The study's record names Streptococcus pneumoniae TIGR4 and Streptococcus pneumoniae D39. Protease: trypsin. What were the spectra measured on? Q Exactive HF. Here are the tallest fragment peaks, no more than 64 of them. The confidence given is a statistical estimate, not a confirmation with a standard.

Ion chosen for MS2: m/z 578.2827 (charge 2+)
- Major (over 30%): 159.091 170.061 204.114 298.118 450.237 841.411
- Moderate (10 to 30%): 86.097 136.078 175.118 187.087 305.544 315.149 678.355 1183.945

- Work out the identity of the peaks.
  136.078 -> Imm-Y, 159.091 -> Imm-W, 175.118 -> y1+, 298.118 -> b2-NH3+, 315.149 -> b2+, 450.237 -> y4+, 678.355 -> y6+, 841.411 -> y7+

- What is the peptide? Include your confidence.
  #1 WQYVEGFAR - 0.99

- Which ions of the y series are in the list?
  y1, y4, y6 and y7.

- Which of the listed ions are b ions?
  b2.

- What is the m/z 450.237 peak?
  That peak, m/z 450.237, is y4+: the last 4 residues (GFAR), charge 1+.

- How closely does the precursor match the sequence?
  The m/z calculates to 578.2827, so the error is 0.0 ppm.